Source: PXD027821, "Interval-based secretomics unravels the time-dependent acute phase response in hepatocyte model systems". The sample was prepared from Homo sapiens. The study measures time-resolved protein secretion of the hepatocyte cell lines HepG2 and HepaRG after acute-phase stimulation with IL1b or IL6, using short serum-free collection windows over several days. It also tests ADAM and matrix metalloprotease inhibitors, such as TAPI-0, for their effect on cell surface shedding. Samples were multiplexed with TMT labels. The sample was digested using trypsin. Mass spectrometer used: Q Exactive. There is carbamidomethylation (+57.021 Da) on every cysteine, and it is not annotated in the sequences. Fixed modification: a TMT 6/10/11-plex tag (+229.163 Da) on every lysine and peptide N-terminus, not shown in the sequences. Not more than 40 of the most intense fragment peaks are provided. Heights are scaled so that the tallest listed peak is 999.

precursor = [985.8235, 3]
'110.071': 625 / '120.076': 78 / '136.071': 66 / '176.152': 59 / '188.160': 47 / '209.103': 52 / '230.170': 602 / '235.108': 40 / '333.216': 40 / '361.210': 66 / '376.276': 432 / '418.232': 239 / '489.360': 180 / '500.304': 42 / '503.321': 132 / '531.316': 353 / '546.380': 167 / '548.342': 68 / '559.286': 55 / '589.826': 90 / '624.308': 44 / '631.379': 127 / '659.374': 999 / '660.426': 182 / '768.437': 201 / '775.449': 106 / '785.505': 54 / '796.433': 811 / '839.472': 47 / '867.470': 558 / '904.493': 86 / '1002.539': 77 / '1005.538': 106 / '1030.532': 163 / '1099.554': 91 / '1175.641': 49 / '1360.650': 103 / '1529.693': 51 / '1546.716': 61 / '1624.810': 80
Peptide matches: {"MGIQHAYSENADFSGLTEDNGLK": 0.99}
Chemical formula: C122[13C]8H201N31[15N]2O43S
Calculated monoisotopic mass: 2954.4486 Da
Precursor error: +0.0 ppm
Share of listed intensity explained: 92%
Backbone bonds with an ion: 18 of 22
Taxon: Homo sapiens
Order not fixed by the main ion series: E9-N10, A11-D12, F13-S14, G15-L16
Ion assignments: 110.07 Imm-H, 209.10 int HA, 230.17 tag ion, 235.11 int AY, 333.22 a1, 361.21 b1, 376.28 y1, 418.23 b2, 489.36 y2, 503.32 a3, 531.32 b3, 546.38 y3, 559.29 b8²⁺, 631.38 a4, 659.37 b4, 660.43 y4, 768.44 a5, 775.45 y5, 796.43 b5, 839.47 a6, 867.47 b6, 904.49 y6, 1002.54 a7, 1005.54 y7, 1030.53 b7, 1099.55 b8-H2O, 1175.64 y9, 1360.65 b10, 1529.69 b12-NH3, 1546.72 b12